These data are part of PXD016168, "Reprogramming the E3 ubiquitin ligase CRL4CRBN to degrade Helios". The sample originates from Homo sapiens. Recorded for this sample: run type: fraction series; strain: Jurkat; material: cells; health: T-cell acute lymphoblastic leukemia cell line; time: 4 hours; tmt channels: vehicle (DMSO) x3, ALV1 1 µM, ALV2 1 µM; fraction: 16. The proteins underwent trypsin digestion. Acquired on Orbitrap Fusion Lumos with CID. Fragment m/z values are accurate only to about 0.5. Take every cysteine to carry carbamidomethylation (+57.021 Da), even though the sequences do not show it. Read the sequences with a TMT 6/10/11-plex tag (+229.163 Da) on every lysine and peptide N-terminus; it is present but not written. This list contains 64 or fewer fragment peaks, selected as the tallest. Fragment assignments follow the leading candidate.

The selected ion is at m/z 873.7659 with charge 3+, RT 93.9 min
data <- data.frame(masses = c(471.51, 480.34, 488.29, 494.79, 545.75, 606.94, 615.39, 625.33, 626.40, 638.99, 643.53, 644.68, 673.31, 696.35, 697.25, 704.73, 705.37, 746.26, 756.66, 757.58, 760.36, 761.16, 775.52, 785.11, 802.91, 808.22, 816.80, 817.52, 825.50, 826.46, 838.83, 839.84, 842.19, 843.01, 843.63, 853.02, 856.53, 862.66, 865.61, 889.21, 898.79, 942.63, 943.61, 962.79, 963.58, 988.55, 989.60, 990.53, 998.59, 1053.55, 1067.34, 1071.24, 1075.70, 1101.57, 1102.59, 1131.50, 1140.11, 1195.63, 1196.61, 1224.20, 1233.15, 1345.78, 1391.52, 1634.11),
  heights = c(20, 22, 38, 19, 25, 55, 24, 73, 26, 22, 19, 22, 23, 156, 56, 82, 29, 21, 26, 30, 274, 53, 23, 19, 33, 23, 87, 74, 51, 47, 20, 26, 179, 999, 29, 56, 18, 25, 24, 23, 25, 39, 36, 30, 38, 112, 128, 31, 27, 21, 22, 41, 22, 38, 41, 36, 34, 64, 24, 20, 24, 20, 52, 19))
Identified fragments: 480.34 b(2), 488.29 y(4), 625.33 y(5), 626.40 y(5) isotope, 696.35 y(6), 697.25 y(6) isotope, 760.36 b(11)²⁺, 816.80 b(12)²⁺, 825.50 y(7), 942.63 b(6), 988.55 y(8), 1101.57 y(9)
Best candidate: LHYLGEFGEDQIYEAHQQGR - confident, 99%
Formula: C114[13C]4H172N31[15N]O36 | Monoisotopic mass: 2618.2717 Da | Error: +1.6 ppm | Matched intensity: 25% | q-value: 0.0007 | From protein: Marginal zone B- and B1-cell-specific protein (MZB1, Q8WU39) | Position in protein: 144-163 | Order not shown by the fragments: L1-H2, Y3-E6, F7-Q11, Q17-R20